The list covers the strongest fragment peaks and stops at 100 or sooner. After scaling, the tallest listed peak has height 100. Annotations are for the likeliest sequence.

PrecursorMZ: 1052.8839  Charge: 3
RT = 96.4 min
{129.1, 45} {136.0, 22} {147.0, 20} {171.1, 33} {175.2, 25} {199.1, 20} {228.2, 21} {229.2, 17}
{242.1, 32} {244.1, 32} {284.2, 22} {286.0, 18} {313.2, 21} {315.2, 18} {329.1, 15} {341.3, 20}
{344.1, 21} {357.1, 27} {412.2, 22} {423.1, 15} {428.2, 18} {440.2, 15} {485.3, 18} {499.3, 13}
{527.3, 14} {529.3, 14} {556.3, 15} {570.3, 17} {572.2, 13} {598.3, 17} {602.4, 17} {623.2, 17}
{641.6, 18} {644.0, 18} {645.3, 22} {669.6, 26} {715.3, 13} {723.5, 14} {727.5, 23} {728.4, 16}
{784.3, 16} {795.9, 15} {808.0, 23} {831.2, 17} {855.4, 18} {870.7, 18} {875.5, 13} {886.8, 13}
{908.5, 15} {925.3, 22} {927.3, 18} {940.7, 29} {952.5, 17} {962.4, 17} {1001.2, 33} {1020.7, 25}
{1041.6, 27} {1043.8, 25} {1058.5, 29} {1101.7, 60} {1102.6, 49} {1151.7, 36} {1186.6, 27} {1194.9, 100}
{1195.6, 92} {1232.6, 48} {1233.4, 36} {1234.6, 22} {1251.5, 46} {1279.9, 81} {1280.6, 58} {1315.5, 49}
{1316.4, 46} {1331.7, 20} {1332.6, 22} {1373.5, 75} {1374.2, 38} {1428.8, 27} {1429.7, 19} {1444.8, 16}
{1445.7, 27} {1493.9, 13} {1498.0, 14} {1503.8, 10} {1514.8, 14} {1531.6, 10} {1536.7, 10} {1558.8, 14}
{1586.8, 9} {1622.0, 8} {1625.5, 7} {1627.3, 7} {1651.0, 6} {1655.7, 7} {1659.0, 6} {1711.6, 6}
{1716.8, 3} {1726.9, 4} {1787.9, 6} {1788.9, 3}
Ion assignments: 129.1 (y1-H2O) | 147.0 (y1) | 171.1 (b2) | 284.2 (b3) | 357.1 (y3-NH3) | 412.2 (b4) | 499.3 (a5) | 527.3 (b5) | 598.3 (b6) | 602.4 (y5) | 715.3 (y6-H2O) | 723.5 (y13++) | 855.4 (b9) | 1001.2 (y18++) | 1041.6 (b11) | 1058.5 (y19++) | 1151.7 (y21++) | 1194.9 (y22++) | 1251.5 (y23++) | 1279.9 (y24++) | 1315.5 (y25++) | 1332.6 (y12) | 1373.5 (y26++) | 1445.7 (y13) | 1493.9 (y28++) | 1558.8 (y14)
Likeliest peptide: VALQDAGLSVSDIDDVILVGGQ[Deamidated]TRMPMVQK
Estimated confidence: medium
Alternatives: VALQDAGLSVSDIDDVILVGGQTRMPMVQ[Deamidated]K - very low
Localization is not certain.
Observed mass: 3155.630 Da

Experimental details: Proteins were subjected to digestion with trypsin. Instrument = Orbitrap Fusion; fragmentation = HCD. Fragment masses are of low resolution, good to about 0.5 m/z.